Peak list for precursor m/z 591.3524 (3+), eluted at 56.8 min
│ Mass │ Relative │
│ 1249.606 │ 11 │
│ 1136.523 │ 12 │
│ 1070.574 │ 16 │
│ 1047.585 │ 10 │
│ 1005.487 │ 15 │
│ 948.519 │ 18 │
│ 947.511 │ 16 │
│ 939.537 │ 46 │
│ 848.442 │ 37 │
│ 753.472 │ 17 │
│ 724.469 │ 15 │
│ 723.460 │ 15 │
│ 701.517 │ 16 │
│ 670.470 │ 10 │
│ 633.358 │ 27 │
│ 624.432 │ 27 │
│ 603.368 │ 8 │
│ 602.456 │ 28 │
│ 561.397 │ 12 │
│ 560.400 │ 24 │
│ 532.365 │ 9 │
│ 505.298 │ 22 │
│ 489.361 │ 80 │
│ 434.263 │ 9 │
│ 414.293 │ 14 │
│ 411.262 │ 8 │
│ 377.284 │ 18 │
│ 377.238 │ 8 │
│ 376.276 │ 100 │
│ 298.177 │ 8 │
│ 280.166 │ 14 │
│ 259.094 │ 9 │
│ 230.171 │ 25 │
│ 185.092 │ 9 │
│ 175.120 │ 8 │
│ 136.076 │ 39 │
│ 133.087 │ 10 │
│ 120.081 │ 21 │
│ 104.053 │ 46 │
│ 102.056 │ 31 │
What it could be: {"(tmt)-ILITIVEEVETQR": 0.60, "(tmt)-IPGEEERTVK(tmt)R": 0.10}
Measured neutral mass: 1771.035 Da
Peak labels (first sequence): y1 175.120 | b4 670.470 | E immonium 102.056 | whole tag 230.171
Probable co-eluting peptide: (tmt)-TVTAMDVVYALK(tmt) (3+, m/z 590.35): y1 376.276 | y2 489.361 | y3 560.400 | y4 723.460 | b6 848.442 | b7 947.511

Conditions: The sample was sourced from Rattus norvegicus. Experimental condition: material: adenohypophysis; multiplexed conditions: negative control and GnRH (gonadorelin) treated. The peptides come from proteins digested with trypsin. Spectra were acquired by HCD fragmentation; the instrument was Q Exactive HF.